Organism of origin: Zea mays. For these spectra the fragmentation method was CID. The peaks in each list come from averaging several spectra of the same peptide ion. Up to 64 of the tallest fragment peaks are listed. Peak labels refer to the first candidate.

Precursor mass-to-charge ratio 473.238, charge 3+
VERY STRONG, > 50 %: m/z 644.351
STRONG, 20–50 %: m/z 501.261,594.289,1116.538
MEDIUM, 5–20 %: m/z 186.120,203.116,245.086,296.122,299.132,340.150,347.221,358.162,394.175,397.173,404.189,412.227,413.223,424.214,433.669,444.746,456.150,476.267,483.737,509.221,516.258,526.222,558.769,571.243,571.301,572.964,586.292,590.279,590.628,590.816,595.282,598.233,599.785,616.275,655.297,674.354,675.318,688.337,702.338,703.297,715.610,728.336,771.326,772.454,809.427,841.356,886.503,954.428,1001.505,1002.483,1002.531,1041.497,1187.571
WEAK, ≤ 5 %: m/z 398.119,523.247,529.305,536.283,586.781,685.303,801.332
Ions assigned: y3 = 347.221, y4 = 476.267, y6 = 644.351, y7 = 772.454, y9 = 886.503, y10 = 1001.505, y10^2 = 501.261, y11 = 1116.538, y11^2 = 558.769, y12 = 1187.571, y12^2 = 594.289, y5-H2O = 529.305, a2 = 203.116, internal GK = 186.120, internal DGGK = 358.162
Best candidate: MVADDGGKPAELSK
Conf.: near certain
Formula: C59H100N16O22S
Calculated monoisotopic mass: 1416.6919 Da
Explained intensity: 44%
Residues the ladder does not order: M1-V2, P9-A10, L12-K14